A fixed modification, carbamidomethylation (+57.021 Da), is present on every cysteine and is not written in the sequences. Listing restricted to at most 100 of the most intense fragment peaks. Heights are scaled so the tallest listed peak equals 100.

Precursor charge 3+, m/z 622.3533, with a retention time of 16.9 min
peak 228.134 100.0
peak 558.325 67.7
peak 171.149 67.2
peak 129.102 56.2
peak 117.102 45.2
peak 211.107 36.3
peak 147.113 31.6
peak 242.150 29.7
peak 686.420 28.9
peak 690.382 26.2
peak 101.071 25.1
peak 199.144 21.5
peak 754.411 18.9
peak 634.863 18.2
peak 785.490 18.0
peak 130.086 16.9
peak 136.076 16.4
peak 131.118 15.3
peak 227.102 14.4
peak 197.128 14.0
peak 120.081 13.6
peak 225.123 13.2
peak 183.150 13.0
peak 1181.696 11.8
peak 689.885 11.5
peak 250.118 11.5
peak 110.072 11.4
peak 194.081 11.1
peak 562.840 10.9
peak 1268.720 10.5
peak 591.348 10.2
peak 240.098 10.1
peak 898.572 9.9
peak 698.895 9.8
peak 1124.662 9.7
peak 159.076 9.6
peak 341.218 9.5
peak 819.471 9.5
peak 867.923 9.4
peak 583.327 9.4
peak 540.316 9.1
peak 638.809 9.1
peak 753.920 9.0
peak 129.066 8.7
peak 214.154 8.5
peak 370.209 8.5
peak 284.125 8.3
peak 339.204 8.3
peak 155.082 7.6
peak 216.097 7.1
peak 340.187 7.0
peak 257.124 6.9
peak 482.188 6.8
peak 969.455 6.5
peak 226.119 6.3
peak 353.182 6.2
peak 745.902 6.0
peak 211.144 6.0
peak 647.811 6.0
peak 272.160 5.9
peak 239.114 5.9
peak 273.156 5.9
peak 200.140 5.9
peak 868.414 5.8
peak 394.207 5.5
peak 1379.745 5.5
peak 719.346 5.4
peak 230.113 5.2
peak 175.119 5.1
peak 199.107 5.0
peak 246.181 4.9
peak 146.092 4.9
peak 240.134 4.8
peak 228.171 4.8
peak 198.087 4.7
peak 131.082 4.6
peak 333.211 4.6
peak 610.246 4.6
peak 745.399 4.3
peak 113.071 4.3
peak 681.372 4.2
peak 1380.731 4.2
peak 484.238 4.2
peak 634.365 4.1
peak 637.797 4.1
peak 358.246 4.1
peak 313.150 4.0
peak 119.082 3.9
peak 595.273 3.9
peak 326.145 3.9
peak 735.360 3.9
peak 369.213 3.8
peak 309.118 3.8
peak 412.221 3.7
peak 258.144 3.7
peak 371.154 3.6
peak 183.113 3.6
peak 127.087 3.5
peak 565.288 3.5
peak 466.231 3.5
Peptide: VQLQQSGPELVKPGASVK, very strong, 99%
Share of listed intensity explained: 62%; Bonds covered: 13 of 17; Measured neutral mass: 1864.038 Da
Peak labels: immonium Q = 101.071, internal GP-CO = 127.087, internal GA = 129.066, y1-H2O = 129.102, y1-NH3 = 130.086, internal AS-CO = 131.082, y1 = 147.113, internal GP = 155.082, internal AS = 159.076, internal QS-H2O = 198.087, internal PE-CO = 199.107, a2 = 200.140, b2-NH3 = 211.107, internal QL-CO = 214.154, internal QS = 216.097, internal PGA = 226.119, internal PE = 227.102, b2 = 228.134, y2-H2O = 228.171, internal ASV-H2O = 240.134, internal QL = 242.150, y2 = 246.181, internal QQ = 257.124, internal ASV = 258.144, internal GPE = 284.125, internal PGAS = 313.150, y3 = 333.211, internal PEL = 340.187, b3 = 341.218, internal QLQ = 370.209, internal SGPE = 371.154, internal PGASV = 412.221, y6-H2O = 540.316, y6 = 558.325, y11(2+) = 562.840, y12(2+) = 591.348, y13(2+) = 634.863, y7 = 686.420, y14-H2O(2+) = 689.885, y14-NH3(2+) = 690.382, y14(2+) = 698.895, y15-H2O(2+) = 753.920, y15-NH3(2+) = 754.411, y8 = 785.490, y16(2+) = 819.471, y9 = 898.572, y11 = 1124.662, y12 = 1181.696, y13 = 1268.720, y14-NH3 = 1379.745

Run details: The peptides come from proteins digested with trypsin. Acquisition details: instrument Q Exactive HF, fragmentation HCD.